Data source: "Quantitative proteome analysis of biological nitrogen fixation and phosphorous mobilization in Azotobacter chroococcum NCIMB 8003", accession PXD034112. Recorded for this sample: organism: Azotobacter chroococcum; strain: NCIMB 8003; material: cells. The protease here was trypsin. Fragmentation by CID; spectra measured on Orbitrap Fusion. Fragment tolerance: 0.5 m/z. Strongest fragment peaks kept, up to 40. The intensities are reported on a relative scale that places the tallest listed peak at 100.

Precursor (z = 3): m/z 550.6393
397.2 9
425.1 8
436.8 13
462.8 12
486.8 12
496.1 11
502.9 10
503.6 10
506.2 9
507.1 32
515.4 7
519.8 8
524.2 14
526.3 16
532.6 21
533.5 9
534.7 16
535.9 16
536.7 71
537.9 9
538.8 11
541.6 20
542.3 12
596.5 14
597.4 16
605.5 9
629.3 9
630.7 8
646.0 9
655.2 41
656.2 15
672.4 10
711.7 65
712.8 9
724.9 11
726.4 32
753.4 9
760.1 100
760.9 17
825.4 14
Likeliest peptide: MPLVQQKVAEFFGR - 99%
Matched intensity: 45%; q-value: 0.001; Neutral mass: 1648.896 Da
Interpreted peaks: y4 at 526.3; y5 at 655.2; y6 at 726.4; y10^2+ at 605.5; y12^2+ at 711.7; y13^2+ at 760.1; y13^3+ at 507.1; b8^2+ at 462.8; y7 or b7 at 825.4; y5 isotope at 656.2